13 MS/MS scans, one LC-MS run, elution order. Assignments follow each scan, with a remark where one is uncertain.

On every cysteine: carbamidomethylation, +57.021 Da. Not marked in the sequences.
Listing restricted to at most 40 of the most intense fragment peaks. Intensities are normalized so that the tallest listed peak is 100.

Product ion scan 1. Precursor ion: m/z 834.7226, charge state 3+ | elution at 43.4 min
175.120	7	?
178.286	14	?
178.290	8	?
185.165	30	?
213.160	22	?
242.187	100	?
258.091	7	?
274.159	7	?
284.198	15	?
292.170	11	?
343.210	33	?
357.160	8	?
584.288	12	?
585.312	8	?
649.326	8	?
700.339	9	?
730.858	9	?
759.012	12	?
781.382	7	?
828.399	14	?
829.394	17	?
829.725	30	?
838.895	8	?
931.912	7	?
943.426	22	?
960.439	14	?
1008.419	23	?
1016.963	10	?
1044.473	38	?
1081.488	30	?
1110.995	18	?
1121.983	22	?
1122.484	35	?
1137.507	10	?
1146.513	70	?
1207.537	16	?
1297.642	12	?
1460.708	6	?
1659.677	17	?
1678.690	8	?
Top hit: no reliable match

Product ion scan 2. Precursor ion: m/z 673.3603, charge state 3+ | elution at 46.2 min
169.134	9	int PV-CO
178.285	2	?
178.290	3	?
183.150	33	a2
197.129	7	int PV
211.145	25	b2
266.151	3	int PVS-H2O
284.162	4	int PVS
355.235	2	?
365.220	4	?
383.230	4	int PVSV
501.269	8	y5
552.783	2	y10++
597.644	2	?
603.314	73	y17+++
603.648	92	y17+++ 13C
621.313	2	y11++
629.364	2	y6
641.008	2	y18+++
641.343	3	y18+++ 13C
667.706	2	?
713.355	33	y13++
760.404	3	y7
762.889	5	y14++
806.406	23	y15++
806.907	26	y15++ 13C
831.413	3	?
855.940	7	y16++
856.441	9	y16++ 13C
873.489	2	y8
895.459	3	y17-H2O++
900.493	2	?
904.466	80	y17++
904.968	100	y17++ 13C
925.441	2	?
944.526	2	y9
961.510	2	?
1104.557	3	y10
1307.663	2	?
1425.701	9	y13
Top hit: PLPVSVPSHCALMKPAADK
P(correct): 99%
PTMs: only the fixed ones; Elemental formula: C89H148N24O25S2; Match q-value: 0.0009; Organism: Escherichia coli; Order taken from the database: P7-S8, P15-K19

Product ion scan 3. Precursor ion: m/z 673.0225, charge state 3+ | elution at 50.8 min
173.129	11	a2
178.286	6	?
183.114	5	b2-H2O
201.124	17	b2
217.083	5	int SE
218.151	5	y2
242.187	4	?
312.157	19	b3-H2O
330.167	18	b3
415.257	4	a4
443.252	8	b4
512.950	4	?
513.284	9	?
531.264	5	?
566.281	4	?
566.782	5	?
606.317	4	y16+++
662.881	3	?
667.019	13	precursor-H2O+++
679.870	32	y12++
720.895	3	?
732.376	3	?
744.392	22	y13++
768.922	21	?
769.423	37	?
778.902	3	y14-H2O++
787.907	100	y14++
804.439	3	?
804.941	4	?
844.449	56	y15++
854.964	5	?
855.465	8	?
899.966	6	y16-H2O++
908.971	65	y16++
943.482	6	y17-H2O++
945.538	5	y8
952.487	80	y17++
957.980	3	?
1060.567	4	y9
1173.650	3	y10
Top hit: ISELSEGQIDTLRDE[Methyl]VAK
P(correct): 45%
Other contenders: ISELSEGQIDTLR[Methyl]DEVAK (20%); ISELSEGQIDTLRD[Methyl]EVAK (20%)
The peaks do not settle the modification site.
Organism: Escherichia coli

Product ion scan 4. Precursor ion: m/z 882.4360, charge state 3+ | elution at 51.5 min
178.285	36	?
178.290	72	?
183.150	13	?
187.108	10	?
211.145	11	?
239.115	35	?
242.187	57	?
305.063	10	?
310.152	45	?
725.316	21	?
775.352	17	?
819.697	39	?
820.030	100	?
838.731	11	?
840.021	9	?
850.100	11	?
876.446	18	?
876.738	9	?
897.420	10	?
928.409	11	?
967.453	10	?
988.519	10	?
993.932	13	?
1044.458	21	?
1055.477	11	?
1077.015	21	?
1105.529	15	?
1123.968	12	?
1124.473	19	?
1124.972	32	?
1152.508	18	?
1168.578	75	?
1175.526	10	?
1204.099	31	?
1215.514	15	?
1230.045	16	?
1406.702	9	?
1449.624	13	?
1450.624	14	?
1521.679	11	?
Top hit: none found

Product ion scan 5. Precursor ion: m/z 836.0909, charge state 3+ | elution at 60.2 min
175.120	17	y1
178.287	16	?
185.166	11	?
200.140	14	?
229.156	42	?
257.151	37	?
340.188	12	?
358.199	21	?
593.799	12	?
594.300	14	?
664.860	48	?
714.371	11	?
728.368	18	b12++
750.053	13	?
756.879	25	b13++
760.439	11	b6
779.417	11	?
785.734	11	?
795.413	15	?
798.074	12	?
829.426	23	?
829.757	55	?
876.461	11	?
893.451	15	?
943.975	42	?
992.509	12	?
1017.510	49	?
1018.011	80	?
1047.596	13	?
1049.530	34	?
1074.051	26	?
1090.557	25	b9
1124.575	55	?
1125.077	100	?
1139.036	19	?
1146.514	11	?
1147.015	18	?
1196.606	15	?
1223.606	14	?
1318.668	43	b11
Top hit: RIETLFTNDLDHGP[Oxidation]YISETLR
P(correct): 35%

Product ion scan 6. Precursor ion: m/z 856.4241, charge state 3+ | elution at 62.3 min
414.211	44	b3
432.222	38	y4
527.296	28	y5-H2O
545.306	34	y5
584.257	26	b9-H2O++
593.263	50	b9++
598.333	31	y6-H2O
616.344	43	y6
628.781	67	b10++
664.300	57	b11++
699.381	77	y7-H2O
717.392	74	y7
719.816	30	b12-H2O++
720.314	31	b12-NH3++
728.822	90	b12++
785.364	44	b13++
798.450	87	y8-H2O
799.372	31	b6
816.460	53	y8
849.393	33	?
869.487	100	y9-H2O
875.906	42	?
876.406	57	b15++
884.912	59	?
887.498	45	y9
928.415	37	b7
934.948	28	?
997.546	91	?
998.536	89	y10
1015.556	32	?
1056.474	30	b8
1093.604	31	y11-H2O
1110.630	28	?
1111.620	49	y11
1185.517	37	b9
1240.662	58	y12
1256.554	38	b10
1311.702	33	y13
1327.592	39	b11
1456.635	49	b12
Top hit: ERQEQQEQEAAELQ[Ammonia-loss]AVTAIAEGR
P(correct): 35%

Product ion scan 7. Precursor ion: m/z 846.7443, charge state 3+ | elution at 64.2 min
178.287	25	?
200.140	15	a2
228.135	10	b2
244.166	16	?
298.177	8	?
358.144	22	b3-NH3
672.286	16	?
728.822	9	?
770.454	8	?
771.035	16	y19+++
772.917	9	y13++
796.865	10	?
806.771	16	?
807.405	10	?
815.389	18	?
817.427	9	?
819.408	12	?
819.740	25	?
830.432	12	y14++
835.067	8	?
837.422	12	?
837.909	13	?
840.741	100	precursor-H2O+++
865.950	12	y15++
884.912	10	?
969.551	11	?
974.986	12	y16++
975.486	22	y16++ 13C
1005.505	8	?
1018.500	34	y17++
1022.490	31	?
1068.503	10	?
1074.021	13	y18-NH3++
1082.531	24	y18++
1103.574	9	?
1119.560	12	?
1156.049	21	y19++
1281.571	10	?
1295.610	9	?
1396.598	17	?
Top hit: QVM[Oxidation]QSW[Dioxidation]ADAEWFLNRPALAEK
P(correct): 40%

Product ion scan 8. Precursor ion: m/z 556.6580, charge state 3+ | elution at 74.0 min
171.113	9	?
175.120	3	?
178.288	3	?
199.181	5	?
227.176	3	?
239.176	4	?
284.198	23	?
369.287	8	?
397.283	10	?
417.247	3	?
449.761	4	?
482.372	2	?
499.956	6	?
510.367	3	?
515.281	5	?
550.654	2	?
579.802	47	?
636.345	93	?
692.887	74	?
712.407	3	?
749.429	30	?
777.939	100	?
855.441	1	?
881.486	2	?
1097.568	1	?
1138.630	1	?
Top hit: unidentified

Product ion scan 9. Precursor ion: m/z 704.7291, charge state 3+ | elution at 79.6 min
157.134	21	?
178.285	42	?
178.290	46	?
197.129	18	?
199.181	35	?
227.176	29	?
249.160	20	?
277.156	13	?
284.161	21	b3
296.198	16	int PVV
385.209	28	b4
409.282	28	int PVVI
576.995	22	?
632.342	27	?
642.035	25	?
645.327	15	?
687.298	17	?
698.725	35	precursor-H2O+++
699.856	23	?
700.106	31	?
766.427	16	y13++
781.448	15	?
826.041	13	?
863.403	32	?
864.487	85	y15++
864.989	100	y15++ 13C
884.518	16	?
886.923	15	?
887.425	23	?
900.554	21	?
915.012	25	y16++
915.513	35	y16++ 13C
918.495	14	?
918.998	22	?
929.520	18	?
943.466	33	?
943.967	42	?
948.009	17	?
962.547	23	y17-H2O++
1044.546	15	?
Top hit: S[Dehydrated]TLTPVVISNMDEIKELIK
P(correct): 15%
Other contenders: ST[Dehydrated]LTPVVISNMDEIKELIK (15%); STLT[Dehydrated]PVVISNMDEIKELIK (10%)
The peaks do not settle the modification site.

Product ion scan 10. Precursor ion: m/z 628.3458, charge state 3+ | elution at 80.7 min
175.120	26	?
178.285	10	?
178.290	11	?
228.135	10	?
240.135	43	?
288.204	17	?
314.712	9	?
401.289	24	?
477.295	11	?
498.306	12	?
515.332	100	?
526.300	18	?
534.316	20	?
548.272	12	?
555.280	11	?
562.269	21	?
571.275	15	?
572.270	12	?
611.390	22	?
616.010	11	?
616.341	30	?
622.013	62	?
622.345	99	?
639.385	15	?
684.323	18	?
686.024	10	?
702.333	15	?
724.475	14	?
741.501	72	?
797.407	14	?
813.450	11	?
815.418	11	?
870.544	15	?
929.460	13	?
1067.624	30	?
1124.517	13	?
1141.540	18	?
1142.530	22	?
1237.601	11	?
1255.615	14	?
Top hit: none found

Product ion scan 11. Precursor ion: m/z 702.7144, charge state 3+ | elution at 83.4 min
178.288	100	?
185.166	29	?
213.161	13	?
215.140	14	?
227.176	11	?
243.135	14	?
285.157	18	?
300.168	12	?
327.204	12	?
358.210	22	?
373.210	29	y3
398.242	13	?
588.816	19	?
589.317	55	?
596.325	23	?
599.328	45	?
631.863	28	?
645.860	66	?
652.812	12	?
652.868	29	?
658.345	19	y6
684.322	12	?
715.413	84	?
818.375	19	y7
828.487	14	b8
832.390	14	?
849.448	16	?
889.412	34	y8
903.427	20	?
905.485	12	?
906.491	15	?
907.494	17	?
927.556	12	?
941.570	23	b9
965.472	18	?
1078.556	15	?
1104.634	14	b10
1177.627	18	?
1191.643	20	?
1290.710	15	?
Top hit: KATLD[Methyl]TLALYLACGIDPEK
P(correct): 30%
Other contenders: K[Methyl]ATLDTLALYLACGIDPEK (10%)
The peaks do not settle the modification site.

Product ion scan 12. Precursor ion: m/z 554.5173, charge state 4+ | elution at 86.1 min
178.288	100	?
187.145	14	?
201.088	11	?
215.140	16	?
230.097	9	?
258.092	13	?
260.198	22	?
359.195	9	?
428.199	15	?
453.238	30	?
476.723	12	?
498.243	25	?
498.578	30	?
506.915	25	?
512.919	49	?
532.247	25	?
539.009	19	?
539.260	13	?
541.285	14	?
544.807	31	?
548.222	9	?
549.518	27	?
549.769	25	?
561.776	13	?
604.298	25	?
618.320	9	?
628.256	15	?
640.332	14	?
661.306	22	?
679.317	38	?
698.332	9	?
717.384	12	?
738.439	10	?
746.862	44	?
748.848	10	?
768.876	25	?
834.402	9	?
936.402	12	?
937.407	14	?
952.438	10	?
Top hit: no confident match

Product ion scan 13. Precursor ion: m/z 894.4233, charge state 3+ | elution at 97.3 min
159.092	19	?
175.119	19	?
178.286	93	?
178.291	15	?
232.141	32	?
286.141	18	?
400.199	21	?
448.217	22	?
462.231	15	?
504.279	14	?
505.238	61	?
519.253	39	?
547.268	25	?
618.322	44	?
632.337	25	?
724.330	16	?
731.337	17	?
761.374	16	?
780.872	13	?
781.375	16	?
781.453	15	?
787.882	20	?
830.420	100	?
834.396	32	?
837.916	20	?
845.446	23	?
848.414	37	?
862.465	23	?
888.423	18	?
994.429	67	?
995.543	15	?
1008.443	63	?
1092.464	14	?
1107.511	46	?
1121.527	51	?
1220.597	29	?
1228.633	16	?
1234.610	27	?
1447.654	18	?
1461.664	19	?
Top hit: unknown

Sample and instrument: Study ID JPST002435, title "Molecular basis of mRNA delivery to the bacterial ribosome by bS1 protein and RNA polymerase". The sample analysed here came from Escherichia coli. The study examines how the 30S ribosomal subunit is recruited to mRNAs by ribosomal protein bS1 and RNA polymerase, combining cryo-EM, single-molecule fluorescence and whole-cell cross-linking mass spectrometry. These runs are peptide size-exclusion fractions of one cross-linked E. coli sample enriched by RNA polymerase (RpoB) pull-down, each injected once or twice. Whole-cell cross-linking of E. coli, RpoB pull-down, digestion, peptide size-exclusion chromatography fractionation; LC-MS/MS on Orbitrap Fusion Lumos. Recorded for this sample: fraction: peptide SEC fraction 8. Cleavage enzyme: trypsin. Recorded with HCD fragmentation (instrument: Orbitrap Fusion Lumos).